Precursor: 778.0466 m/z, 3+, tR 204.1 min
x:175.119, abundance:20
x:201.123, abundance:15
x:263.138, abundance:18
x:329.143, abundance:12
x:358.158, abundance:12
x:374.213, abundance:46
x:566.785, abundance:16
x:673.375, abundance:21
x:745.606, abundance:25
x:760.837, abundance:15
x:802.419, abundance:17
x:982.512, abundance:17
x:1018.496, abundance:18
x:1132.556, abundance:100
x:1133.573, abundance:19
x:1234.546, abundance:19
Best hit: VTNVDLEDLVDTTDEWIAQR, strong, 90%
Modifications: none
Theoretical neutral mass: 2331.1230 Da
Error: -2.2 ppm
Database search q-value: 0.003
Precursor neutral mass: 2331.118 Da
Peak identities: y(3) = 374.21 | y(5) = 673.38 | y(1) = 175.12 | y(8) = 1018.50 | y(6) = 802.42 | b(2) = 201.12 | internal DLE = 358.16 | internal NVD = 329.14

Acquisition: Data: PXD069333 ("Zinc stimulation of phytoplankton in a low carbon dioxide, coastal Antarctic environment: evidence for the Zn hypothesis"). Sample details: organism: marine phytoplankton community (marine metagenome); material: seawater particulate biomass on GFF filter; setting: coastal Antarctic surface ocean, shipboard incubation. Proteolysis: trypsin. What were the spectra measured on? Orbitrap Fusion.